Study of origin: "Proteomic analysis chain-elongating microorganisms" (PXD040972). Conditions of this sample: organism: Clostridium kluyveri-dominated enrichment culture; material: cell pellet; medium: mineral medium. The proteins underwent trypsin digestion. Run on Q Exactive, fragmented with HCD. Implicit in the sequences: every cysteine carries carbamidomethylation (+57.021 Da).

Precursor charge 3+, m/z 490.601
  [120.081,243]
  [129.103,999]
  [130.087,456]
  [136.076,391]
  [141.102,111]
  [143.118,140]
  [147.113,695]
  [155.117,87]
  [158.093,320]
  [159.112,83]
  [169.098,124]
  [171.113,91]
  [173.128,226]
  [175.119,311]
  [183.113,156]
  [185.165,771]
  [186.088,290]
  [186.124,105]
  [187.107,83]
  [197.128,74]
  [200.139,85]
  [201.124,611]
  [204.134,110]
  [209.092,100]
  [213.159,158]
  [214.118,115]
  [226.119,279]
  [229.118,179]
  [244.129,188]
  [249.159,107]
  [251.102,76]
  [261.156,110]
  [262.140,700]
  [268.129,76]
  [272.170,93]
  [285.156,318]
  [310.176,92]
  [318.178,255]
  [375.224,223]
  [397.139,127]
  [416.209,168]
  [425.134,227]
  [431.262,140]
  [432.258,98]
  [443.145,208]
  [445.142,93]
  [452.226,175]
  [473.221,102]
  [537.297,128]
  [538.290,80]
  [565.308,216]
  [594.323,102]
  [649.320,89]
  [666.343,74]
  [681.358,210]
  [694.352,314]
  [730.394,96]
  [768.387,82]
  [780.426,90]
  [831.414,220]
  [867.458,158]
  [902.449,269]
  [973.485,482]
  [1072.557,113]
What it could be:
#1 IVNAVAAHEIYNR - firm
Explained intensity: 32%
Bonds covered: 9 of 12
Neutral mass: 1468.781 Da
Residues whose order the peaks leave open: I1-V2, N3-A4, Y11-N12
Fragment annotation:
| m/z | ion |
|---|---|
| 136.076 | immonium Y |
| 158.093 | y1-NH3 |
| 175.119 | y1 |
| 185.165 | a2 |
| 213.159 | b2 |
| 285.156 | int VNA |
| 310.176 | b3-NH3 |
| 416.209 | y6++ |
| 452.226 | y3 |
| 565.308 | y4 |
| 694.352 | y5 |
| 831.414 | y6 |
| 902.449 | y7 |
| 973.485 | y8 |
| 1072.557 | y9 |